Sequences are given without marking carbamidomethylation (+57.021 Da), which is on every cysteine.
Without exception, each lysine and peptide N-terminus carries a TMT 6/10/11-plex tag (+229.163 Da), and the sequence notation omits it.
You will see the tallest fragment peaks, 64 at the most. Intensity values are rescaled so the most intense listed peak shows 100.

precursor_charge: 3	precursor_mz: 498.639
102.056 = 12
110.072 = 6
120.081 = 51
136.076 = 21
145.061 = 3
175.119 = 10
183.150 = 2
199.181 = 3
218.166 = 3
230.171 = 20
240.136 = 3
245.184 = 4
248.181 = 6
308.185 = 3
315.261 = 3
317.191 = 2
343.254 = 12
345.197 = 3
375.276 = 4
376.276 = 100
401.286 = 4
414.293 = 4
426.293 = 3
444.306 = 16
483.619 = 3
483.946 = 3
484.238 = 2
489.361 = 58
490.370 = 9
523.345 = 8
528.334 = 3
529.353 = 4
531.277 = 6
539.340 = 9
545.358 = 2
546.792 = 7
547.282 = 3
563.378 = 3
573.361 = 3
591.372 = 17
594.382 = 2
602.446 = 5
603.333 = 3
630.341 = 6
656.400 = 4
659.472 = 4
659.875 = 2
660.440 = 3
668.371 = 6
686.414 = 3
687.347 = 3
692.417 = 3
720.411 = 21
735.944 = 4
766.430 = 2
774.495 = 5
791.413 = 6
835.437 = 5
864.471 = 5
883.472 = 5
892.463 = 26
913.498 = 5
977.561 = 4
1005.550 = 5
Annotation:
* 102.056 = imm E
* 120.081 = imm F
* 230.171 = whole tag
* 245.184 = y2^2+
* 315.261 = a1
* 343.254 = b1
* 376.276 = y1
* 426.293 = b2-H2O
* 444.306 = b2
* 489.361 = y2
* 563.378 = a3
* 573.361 = b3-H2O
* 591.372 = b3
* 602.446 = y3
* 659.472 = y4
* 692.417 = a4
* 720.411 = b4
* 774.495 = y5
* 835.437 = b5
* 864.471 = a6
* 892.463 = b6
* 1005.550 = b7
Best match: LTFEN[Deamidated]GLLK
Est. probability: 99%
Modified residues: deamidation on N5 | Elemental formula: C64[13C]8H118N12[15N]2O19 | Calculated mass: 1492.8907 Da | Bond coverage: 8 of 8 | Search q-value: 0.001 | Measured neutral mass: 1492.895 Da | Residues whose order the peaks leave open: none

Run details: Sample: Rattus norvegicus. Proteins were digested with trypsin. Peptides were fragmented with HCD and the spectra were recorded on Q Exactive HF.